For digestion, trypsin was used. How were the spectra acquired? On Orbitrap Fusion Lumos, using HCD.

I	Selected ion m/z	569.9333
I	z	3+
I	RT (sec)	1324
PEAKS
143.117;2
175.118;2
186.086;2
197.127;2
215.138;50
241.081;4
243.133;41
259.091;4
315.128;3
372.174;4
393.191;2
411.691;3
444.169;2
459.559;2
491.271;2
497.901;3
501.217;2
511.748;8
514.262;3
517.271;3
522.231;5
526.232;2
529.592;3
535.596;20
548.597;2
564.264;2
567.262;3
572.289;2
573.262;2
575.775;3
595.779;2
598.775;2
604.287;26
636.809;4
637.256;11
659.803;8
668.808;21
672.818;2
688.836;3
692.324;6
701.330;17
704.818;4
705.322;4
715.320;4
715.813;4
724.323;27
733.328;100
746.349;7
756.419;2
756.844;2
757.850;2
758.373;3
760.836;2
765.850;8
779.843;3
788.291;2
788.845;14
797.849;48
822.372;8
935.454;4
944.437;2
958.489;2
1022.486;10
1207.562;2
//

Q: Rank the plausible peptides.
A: LEEEGQSLK(+57.02)DEM(+15.99)AR - good

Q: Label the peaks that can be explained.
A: [(733.33, "y(12)^2"), (215.14, "a(2)"), (797.85, "y(13)^2"), (243.13, "b(2)"), (724.32, "y(12)-18^2"), (604.29, "y(10)^2"), (668.81, "y(11)^2"), (701.33, "y(12)-64^2"), (788.85, "y(13)-18^2"), (637.26, "y(5)"), (1022.49, "y(8)"), (511.75, "y(8)^2"), (659.80, "y(11)-18^2"), (765.85, "y(13)-64^2"), (822.37, "y(6)"), (522.23, "y(4)"), (372.17, "b(3)"), (259.09, "EE internal"), (241.08, "EE-18 internal"), (935.45, "y(7)"), (636.81, "y(11)-64^2"), (411.69, "y(6)^2"), (575.78, "y(9)^2"), (315.13, "EGQ internal"), (567.26, "y(9)-17^2"), (758.37, "y(6)-64"), (572.29, "y(10)-64^2"), (393.19, "y(3)"), (175.12, "y(1)"), (186.09, "GQ internal"), (573.26, "y(5)-64"), (958.49, "y(8)-64"), (501.22, "b(4)"), (595.78, "y(10)-17^2"), (1207.56, "y(10)"), (444.17, "EEGQ internal"), (548.60, "p-64^3")]

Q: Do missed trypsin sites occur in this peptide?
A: Missed sites: 0.